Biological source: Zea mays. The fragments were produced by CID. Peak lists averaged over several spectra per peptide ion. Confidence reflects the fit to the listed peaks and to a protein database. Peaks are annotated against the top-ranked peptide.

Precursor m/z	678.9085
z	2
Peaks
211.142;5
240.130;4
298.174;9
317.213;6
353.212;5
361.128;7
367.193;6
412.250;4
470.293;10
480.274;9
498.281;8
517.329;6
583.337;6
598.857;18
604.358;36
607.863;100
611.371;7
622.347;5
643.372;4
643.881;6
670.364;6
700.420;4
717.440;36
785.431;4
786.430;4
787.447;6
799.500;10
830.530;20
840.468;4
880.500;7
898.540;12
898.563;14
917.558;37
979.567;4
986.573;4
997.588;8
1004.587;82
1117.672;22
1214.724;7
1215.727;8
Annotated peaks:
- 211.142: PL internal
- 240.130: b_3
- 298.174: PLS internal
- 317.213: y_3
- 353.212: b_4
- 498.281: PLSSL internal
- 517.329: y_5
- 598.857: y_12-18^2+
- 604.358: y_6
- 607.863: y_12^2+
- 611.371: PLSSLL internal
- 622.347: b_7-18
- 643.372: y_13^2+
- 643.881: y_13^2+ iso1
- 700.420: y_7-17
- 717.440: y_7
- 830.530: y_8
- 840.468: b_9
- 917.558: y_9
- 986.573: y_10-18
- 1004.587: y_10
- 1117.672: y_11
- 1214.724: y_12
- 1215.727: y_12 iso1
Possible sequences:
1) AAPLSSLLSSLVAK, confident
PTMs: none; Monoisotopic mass: 1355.8024 Da; Order not fixed by the main ion series: S10-L11, V12-K14